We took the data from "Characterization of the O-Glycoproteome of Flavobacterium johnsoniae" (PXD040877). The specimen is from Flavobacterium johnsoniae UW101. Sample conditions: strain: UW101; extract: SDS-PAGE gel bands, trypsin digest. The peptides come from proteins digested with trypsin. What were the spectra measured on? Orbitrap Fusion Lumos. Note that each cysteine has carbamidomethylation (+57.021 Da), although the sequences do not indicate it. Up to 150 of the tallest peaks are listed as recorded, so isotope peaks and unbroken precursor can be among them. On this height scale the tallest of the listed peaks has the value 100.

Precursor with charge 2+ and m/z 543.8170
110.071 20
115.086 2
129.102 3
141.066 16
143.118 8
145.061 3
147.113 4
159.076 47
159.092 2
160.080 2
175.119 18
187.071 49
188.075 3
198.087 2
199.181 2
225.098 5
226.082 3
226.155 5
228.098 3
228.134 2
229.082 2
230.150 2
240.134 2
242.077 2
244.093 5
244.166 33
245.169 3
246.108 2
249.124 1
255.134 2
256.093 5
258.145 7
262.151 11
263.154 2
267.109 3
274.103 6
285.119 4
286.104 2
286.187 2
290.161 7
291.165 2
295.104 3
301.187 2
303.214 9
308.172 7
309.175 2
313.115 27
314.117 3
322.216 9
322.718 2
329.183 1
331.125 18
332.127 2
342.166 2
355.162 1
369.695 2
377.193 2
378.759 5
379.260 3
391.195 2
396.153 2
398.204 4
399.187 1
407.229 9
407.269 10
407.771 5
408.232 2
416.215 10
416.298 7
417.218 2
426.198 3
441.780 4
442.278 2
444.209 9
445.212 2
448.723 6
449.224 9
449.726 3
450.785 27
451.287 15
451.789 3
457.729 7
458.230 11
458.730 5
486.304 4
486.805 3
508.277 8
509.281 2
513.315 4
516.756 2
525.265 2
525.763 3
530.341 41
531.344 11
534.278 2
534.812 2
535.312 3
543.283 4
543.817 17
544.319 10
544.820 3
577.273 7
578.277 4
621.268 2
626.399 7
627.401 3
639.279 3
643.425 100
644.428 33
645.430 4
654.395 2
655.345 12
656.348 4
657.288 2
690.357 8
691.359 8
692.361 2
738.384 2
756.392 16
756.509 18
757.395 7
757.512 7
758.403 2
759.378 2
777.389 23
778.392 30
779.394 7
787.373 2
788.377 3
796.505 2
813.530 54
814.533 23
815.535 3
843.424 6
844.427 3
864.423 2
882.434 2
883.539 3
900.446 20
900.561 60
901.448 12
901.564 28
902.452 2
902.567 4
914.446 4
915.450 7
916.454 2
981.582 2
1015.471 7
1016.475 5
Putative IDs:
- DASGIINIKR [near certain, 99%]
Formula: C46H83N15O15; Mass error: +0.1 ppm; Intensity explained: 62%; Bonds covered: 9 of 9; Protein: Candidate pectin or pectate lyase Polysaccharide lyase family 1 (Fjoh_2566, A5FGT3); Species: Flavobacterium johnsoniae; Residues whose order the peaks leave open: none
Annotated peaks:
643.425,y5
900.561,y8
813.530,y7
187.071,b2
159.076,a2
530.341,y4
644.428,y5 M+1
901.564,y8 M+1
313.115,b4-H2O
450.785,y8 2+
814.533,y7 M+1
331.125,b4
175.119,y1
756.509,y6
543.817,precursor 2+
451.287,y8 2+ M+1
531.344,y4 M+1
416.215,a5
407.269,y7 2+
544.319,precursor 2+ M+1
444.209,b5
303.214,y2
322.216,y5 2+
626.399,y5-NH3
416.298,y3
258.145,SGI internal
757.512,y6 M+1
274.103,b3
407.771,y7 2+ M+1
378.759,y6 2+
256.093,b3-H2O
902.567,y8 M+2
486.304,y9 2+
513.315,y4-NH3
441.780,y8-H2O 2+
645.430,y5 M+2
815.535,y7 M+2
486.805,y9 2+ M+1
426.198,b5-H2O
314.117,b4-H2O M+1
145.061,SG internal
188.075,b2 M+1
883.539,y8-NH3
379.260,y6 2+ M+1
627.401,y5-NH3 M+1
544.820,precursor 2+ M+2
535.312,precursor-H2O 2+ M+1
451.789,y8 2+ M+2
796.505,y7-NH3
442.278,y8-H2O 2+ M+1
534.812,precursor-H2O 2+
228.134,IN internal
322.718,y5 2+ M+1
160.080,a2 M+1
445.212,b5 M+1
246.108,a3
332.127,b4 M+1
286.187,y2-NH3
417.218,a5 M+1
240.134,SGI-H2O internal
329.183,ASGI internal
Probably co-isolated: ADGSTFTYPK (2+), giving y1 147.113, b3 244.093, y2 244.166, y3 407.229, y4 508.277, y5 655.345, y6 756.392, y7 843.424, y8 900.446, y9 1015.471